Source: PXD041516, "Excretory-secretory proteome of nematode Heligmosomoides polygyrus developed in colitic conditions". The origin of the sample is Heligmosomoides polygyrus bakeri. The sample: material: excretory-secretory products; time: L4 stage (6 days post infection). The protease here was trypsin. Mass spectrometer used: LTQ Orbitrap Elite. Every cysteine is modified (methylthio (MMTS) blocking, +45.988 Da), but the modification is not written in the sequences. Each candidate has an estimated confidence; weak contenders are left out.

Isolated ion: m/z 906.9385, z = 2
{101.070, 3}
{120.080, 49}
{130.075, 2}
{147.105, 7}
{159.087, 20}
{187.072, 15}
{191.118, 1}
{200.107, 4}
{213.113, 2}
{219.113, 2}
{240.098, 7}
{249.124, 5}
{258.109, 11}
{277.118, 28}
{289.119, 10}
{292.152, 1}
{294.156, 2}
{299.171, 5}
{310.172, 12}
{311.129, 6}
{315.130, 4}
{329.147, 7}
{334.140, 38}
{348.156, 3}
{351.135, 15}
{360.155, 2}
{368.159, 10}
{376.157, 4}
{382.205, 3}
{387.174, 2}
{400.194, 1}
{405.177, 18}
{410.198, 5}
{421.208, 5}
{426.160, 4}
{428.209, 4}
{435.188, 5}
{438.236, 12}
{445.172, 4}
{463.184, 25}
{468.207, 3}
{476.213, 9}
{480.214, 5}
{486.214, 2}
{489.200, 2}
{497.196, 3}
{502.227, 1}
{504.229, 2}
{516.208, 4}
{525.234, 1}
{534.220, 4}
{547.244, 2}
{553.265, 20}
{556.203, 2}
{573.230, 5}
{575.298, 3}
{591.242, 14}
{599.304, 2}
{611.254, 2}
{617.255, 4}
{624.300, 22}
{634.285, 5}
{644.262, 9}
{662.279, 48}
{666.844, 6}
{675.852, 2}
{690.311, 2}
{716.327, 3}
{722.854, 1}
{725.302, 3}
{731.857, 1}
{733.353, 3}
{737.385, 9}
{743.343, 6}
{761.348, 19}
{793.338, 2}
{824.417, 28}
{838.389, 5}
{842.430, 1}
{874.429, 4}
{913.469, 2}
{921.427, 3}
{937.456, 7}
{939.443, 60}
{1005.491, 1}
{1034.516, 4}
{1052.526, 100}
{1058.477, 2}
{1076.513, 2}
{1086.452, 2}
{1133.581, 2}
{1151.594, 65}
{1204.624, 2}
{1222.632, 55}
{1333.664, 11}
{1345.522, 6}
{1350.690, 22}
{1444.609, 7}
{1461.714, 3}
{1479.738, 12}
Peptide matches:
1. DAFEQAVIDSLADQYK, probability 99%
Modifications: none | Molecular formula: C80H121N19O29 | Calculated monoisotopic mass: 1811.8578 Da | Error: +2.6 ppm | Bond coverage: 12 of 15 | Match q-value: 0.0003 | Species: Heligmosomoides polygyrus | Measured neutral mass: 1811.862 Da | Order not fixed by the main ion series: D1-A2, Q14-K16
Marked peaks: 438.236 is y3; 553.265 is y4; 624.300 is y5; 737.385 is y6; 824.417 is y7; 939.443 is y8; 1052.526 is y9; 1151.594 is y10; 1222.632 is y11; 1350.690 is y12; 675.852 is y12(2+); 1479.738 is y13; 187.072 is b2; 334.140 is b3; 463.184 is b4; 591.242 is b5; 662.279 is b6; 761.348 is b7; 874.429 is b8; 421.208 is y3-NH3; 921.427 is y8-H2O; 1034.516 is y9-H2O; 1133.581 is y10-H2O; 1204.624 is y11-H2O; 1333.664 is y12-NH3; 666.844 is y12-H2O(2+); 1461.714 is y13-H2O; 731.857 is y13-NH3(2+); 445.172 is b4-H2O; 573.230 is b5-H2O; 644.262 is b6-H2O; 743.343 is b7-H2O; 1058.477 is b10-H2O; 435.188 is a4; 634.285 is a6; 733.353 is a7; 191.118 is int(AF-CO); 219.113 is int(AF); 240.098 is int(EQ-H2O); 249.124 is int(FE-CO); 258.109 is int(EQ); 277.118 is int(FE); 299.171 is int(QAV); 315.130 is int(ADQ); 329.147 is int(EQA); 348.156 is int(AFE); 405.177 is int(FEQ); 476.213 is int(AFEQ); 101.070 is imm(Q); 120.080 is imm(F)